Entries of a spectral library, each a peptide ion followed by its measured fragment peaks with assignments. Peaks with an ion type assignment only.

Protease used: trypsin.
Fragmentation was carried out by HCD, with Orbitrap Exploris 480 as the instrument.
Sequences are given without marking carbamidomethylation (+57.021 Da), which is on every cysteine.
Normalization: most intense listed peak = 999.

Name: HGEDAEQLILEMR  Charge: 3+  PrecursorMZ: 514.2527
110.071	119	Imm-H
158.093	68	y1-NH3
175.119	174	y1
195.087	54	b2
199.181	113	int(LI-CO)
227.176	69	int(LI)
243.134	70	int(LE)
289.133	99	y2-NH3
306.160	392	y2
320.122	76	b6++
324.130	43	b3
384.152	39	b7++
417.192	41	y3-H2O
435.202	278	y3
439.157	218	b4
482.198	87	a5
492.183	41	b5-H2O
510.194	672	b5
548.286	999	y4
611.240	77	a6
621.225	49	b6-H2O
639.236	544	b6
661.370	699	y5
739.301	41	a7
749.280	53	b7-H2O
767.294	691	b7
774.453	342	y6
852.383	81	a8
863.352	51	b8-NH3
880.378	206	b8
902.508	63	y7
P(correct): 0.99

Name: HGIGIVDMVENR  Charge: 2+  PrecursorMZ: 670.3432
110.071	999	Imm-H
167.093	105	a2
175.119	111	y1
195.088	778	b2
228.135	50	int(GIG)
272.136	49	y2-NH3
280.177	41	a3
289.162	197	y2
290.162	301	b3-H2O
308.172	232	b3
365.193	132	b4
418.205	38	y3
450.283	100	a5
478.277	123	b5
517.274	40	y4
577.347	50	b6
648.313	359	y5
661.337	132	precursor-H2O++
692.372	65	b7
763.339	187	y6
823.413	33	b8
862.408	316	y7
922.477	38	b9
975.492	91	y8
1032.513	654	y9
1051.525	32	b10
1145.597	387	y10
1202.619	620	y11
P(correct): 0.99

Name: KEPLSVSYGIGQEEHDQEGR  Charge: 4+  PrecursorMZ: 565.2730
110.071	143	Imm-H
136.076	999	Imm-Y
143.118	321	int(GI-CO)
171.113	109	int(GI)
175.119	438	y1
186.087	138	int(GQ)
232.141	197	y2
298.176	87	int(PLS)
308.125	108	int(SYG)
391.198	128	int(YGIG)
489.242	207	y4
537.303	158	b5-H2O
555.313	258	b5
555.727	137	y9-NH3++
584.239	106	y10-NH3++
592.750	952	y10++
604.268	235	y5
649.292	198	y11++
654.382	178	b6
677.802	639	y12++
723.404	186	b7-H2O
741.327	265	y6
741.414	181	b7
759.335	120	y13++
870.370	238	y7
961.496	116	b9
999.412	254	y8
1184.492	196	y10
P(correct): 0.99

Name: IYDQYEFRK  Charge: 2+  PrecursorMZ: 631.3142
120.081	166	Imm-F
129.102	699	y1-H2O
130.086	167	y1-NH3
136.076	999	Imm-Y
147.113	338	y1
249.160	576	a2
277.155	133	b2
392.181	101	b3
450.282	138	y3
574.770	125	y8++
579.325	125	y4
742.391	281	y5
853.421	103	y6-NH3
870.446	308	y6
985.474	675	y7
1148.536	299	y8
P(correct): 0.99

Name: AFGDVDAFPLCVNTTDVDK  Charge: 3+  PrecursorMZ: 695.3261
120.081	999	Imm-F
129.102	168	y1-H2O
133.043	132	Imm-C(cam)
147.113	125	y1
191.118	219	a2
219.113	78	b2
577.281	76	y5
676.294	89	b7
678.332	76	y6
792.373	210	y7
823.364	106	b8
891.441	133	y8
1051.471	171	y9
1261.607	84	y11
P(correct): 0.99

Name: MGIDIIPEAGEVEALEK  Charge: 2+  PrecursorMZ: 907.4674
189.069	60	b2
201.123	40	int(ID-CO)
229.118	72	int(ID)
286.140	99	int(GID)
302.153	79	b3
342.202	59	int(IDI)
371.229	48	y3-H2O
399.171	43	b4-H2O
399.223	129	int(GIDI)
417.180	478	b4
460.276	61	y4
484.204	73	int(PEAGE)
502.269	228	a5
512.253	43	b5-H2O
530.264	307	b5
583.272	64	int(PEAGEV)
586.295	48	y11++
589.318	70	y5
615.353	50	a6
643.346	37	b6
688.387	55	y6
874.451	69	y8
945.488	82	y9
1153.574	42	y11-H2O
1171.583	999	y11
1284.667	145	y12
P(correct): 0.99